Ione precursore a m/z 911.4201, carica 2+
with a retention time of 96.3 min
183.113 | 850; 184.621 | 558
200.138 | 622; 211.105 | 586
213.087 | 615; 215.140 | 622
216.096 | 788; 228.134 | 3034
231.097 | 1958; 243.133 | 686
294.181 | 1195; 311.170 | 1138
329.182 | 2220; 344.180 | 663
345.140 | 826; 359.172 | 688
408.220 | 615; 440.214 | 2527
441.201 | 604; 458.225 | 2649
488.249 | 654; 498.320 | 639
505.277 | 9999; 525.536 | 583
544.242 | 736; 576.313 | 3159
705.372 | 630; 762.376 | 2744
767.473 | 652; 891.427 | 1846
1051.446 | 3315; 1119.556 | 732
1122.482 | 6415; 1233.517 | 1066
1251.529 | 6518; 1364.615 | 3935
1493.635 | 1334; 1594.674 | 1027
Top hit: LNTEIEAC[Carbamidomethyl]EGEAPNFK (almost certain)
PTMs: carbamidomethylation on C8
Chemical formula: C77H120N20O29S
Theoretical neutral mass: 1820.8251 Da
Precursor mass error: +0.3 ppm
Matched intensity: 89%
Backbone bonds with an ion: 12 of 15
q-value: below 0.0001
Protein: Heterodisulfide reductase subunit A (hdrA, O66715)
Residues: 77-92
Taxon: Aquifex aeolicus
Observed mass: 1820.826 Da
Labelled peaks: 294.181: y2, 408.220: y3, 505.277: y4, 576.313: y5, 762.376: y7, 891.427: y8, 1051.446: y9, 1122.482: y10, 1251.529: y11, 1364.615: y12, 228.134: b2, 329.182: b3, 458.225: b4, 488.249: y4-NH3, 1233.517: y11-H2O, 211.105: b2-NH3, 311.170: b3-H2O, 440.214: b4-H2O, 441.201: b4-NH3, 200.138: a2, 213.087: int. TE-H2O, 215.140: int. EI-CO, 216.096: int. NT, 231.097: int. TE, 243.133: int. EI, 344.180: int. TEI, 345.140: int. NTE, 359.172: int. PNF

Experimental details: Sample species: Aquifex aeolicus. The enzyme used for digestion was trypsin. Instrument and fragmentation method: Q Exactive, HCD.